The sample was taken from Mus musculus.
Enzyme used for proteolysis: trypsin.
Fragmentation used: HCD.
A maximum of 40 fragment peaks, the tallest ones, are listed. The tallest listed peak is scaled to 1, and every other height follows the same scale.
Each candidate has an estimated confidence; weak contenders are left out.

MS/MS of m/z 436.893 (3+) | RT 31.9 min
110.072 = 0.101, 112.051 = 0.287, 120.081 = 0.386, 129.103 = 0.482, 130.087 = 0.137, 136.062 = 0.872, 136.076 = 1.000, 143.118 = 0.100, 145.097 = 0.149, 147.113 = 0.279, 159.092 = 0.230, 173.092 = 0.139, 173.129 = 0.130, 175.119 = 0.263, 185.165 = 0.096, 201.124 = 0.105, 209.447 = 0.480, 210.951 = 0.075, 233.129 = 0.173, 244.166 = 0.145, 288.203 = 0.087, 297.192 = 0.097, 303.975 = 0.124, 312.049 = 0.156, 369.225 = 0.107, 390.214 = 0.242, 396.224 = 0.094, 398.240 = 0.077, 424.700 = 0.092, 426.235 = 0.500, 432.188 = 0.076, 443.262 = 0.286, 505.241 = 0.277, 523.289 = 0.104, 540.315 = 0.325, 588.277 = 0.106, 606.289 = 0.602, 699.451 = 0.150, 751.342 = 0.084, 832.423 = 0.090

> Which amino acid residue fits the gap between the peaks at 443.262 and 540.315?
The observed gap, 97.053, agrees with the residue mass of proline (P), 97.053.

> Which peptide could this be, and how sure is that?
KTVNPYTN[Deamidated]GWK
Certainty: 0.99

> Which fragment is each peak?
  129.103 y(1)-H2O
  130.087 y(1)-NH3
  136.076 Y immonium
  147.113 y(1)
  159.092 W immonium
  173.129 int. TV-CO
  201.124 int. TV
  390.214 y(3)
  424.700 y(7)-H2O^2
  426.235 b(4)-NH3
  443.262 b(4)
  505.241 y(4)
  523.289 b(5)-NH3
  540.315 b(5)
  588.277 y(5)-H2O
  606.289 y(5)
  751.342 y(6)-H2O

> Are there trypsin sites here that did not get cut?
1 found, after K1.